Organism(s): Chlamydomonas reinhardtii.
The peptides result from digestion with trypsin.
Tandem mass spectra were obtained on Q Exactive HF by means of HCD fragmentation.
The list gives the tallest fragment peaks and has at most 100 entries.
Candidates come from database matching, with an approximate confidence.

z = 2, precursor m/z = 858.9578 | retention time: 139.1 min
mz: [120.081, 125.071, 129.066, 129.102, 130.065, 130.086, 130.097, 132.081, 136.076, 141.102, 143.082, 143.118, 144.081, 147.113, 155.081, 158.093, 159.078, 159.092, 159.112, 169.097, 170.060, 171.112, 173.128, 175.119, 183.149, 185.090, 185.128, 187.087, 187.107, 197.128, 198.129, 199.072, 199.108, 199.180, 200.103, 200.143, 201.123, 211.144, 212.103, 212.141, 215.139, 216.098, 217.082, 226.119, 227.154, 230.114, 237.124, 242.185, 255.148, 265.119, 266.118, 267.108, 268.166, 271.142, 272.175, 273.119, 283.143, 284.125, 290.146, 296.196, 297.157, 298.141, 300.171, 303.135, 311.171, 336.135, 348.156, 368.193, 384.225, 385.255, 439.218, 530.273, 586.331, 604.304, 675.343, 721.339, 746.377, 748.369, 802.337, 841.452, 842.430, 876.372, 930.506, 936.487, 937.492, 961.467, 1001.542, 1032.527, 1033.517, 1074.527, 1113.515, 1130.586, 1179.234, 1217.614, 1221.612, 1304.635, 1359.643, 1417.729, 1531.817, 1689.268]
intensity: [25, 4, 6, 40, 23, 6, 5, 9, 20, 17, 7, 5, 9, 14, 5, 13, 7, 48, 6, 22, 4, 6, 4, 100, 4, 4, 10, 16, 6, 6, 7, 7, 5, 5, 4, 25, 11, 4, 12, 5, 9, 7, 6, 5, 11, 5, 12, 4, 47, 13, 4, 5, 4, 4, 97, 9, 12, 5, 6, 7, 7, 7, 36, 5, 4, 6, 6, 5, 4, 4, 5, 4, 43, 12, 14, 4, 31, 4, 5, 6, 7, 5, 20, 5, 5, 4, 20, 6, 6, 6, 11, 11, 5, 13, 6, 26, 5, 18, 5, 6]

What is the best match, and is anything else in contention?
  WLLSSEAALAAGASVDR - high, 99%

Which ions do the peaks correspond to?
175.119 [y1]; 272.175 [a2]; 159.092 [imm. W]; 300.171 [b2]; 746.377 [y8]; 1304.635 [y14]; 169.097 [internal-SV-H2O]; 930.506 [y10]; 1001.542 [y11]; 1417.729 [y15]; 675.343 [y7]; 158.093 [y1-NH3]; 1217.614 [y13]; 604.304 [y6]; 201.123 [internal-LS]; 1130.586 [y12]; 185.128 [internal-AL]; 273.119 [y2-NH3]; 842.430 [y9-NH3]; 199.072 [internal-SE-H2O]; 159.078 [internal-AS]; 216.098 [internal-GAS]; 143.082 [internal-AA]; 290.146 [y2]; 159.112 [internal-SV-CO]; 129.066 [internal-AG]; 841.452 [y9-H2O]; 187.107 [internal-SV]; 217.082 [internal-SE]; 173.128 [internal-LS-CO]; 385.255 [a3]; 200.103 [internal-AAG]; 271.142 [internal-AAGA]